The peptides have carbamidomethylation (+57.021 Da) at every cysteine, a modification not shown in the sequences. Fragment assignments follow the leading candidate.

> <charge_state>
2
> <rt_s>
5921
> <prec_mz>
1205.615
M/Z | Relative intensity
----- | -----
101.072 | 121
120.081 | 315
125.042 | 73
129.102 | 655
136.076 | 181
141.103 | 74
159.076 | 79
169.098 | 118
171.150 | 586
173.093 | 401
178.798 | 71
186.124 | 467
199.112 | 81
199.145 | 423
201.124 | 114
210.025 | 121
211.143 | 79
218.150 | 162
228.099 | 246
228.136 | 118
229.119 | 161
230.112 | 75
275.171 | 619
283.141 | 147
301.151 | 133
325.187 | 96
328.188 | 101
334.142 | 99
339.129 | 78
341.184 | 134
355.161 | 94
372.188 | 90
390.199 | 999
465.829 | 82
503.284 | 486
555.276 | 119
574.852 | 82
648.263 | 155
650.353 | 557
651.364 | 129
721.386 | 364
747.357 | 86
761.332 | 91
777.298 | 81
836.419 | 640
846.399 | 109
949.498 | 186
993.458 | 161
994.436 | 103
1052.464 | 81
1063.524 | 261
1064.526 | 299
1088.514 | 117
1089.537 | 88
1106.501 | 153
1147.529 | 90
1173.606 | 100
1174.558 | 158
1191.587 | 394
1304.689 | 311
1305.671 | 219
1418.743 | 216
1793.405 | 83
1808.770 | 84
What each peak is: y2 at 218.150, y3 at 275.171, y4 at 390.199, y5 at 503.284, y6 at 650.353, y7 at 721.386, y8 at 836.419, y9 at 949.498, y11 at 1191.587, y12 at 1304.689, b2 at 199.145, b3 at 328.188, b10 at 993.458, y2-NH3 at 201.124, y4-H2O at 372.188, y11-H2O at 1173.606, b6-H2O at 555.276, b9-H2O at 846.399, b11-H2O at 1088.514, a2 at 171.150, int(GT) at 159.076, int(GK) at 186.124, int(NI) at 228.136, int(VE) at 229.119, int(DGK) at 301.151, int(DAF) at 334.142, immonium Q at 101.072, immonium F at 120.081
Interpretation: VVESGTGSFELLQNIDAFIDGKA [secure]
Modifications: none; Formula: C107H168N26O37; Calculated mass: 2409.2064 Da; Intensity explained: 61%; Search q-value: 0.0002; Residues the ladder does not order: S4-E10, Q13-N14, K22-A23

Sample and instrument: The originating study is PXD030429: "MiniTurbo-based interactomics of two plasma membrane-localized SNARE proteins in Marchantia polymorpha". The sample analysed here came from Marchantia polymorpha. The sample was digested using trypsin. Instrument: Q Exactive, HCD.